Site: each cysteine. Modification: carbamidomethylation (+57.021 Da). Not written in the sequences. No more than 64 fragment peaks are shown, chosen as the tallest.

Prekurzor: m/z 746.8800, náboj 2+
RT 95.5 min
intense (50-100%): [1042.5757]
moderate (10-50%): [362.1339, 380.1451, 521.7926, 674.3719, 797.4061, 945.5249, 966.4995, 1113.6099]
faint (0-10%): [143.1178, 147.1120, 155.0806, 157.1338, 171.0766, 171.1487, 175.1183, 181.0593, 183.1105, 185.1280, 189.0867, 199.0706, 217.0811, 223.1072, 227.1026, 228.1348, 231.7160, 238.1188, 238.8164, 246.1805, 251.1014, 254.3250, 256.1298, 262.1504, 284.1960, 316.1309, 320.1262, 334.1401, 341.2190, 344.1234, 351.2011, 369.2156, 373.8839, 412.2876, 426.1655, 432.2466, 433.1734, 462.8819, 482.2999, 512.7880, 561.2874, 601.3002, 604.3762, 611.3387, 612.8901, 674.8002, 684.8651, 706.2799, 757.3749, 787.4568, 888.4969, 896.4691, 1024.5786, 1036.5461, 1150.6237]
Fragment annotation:
  147.1120 y_1 +K
  246.1805 y_2 +V
  432.2466 y_4 +GE
  561.2874 y_5 +E
  674.3719 y_6 +I
  787.4568 y_7 +I
  888.4969 y_8 +T
  945.5249 y_9 +G
  1042.5757 y_10 +P
  521.7926 y_10^2
  1113.6099 y_11 +A
  217.0811 b_2 +ES
  380.1451 b_3 +Y
  1024.5786 y_10-18
  512.7880 y_10-18^2
  199.0706 b_2-18
  362.1339 b_3-18
  433.1734 b_4-18
  189.0867 a_2
  155.0806 int PG
  223.1072 int SY-28
  238.1188 int PGT-18
  251.1014 int SY
  256.1298 int PGT
  369.2156 int PGTI
  482.2999 int PGTII
  611.3387 int PGTIIE
Best candidate: ESYAPGTIIEGEVK
Estimated probability: 0.99
Chemical formula: C66H105N15O24
Calculated mass: 1491.7457 Da
Error: -0.2 ppm
Backbone bonds with an ion: 11 of 13
Observed mass: 1491.745 Da
Stretches of unproven order: E1-S2, G11-E12

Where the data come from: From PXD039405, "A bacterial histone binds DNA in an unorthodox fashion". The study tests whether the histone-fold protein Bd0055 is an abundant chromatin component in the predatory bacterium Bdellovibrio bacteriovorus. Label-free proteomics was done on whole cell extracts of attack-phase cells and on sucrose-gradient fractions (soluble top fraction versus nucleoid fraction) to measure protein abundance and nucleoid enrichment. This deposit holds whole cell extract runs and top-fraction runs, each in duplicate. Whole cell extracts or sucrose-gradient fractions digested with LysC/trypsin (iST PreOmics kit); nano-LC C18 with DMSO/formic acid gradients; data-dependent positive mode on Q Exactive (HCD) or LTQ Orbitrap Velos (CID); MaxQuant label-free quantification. Recorded for this sample: organism: Bdellovibrio bacteriovorus; material: cells; extract: whole cell extract; method: Q Exactive, HCD, 120 min gradient. Protein digestion was performed with trypsin. Dissociation method: HCD.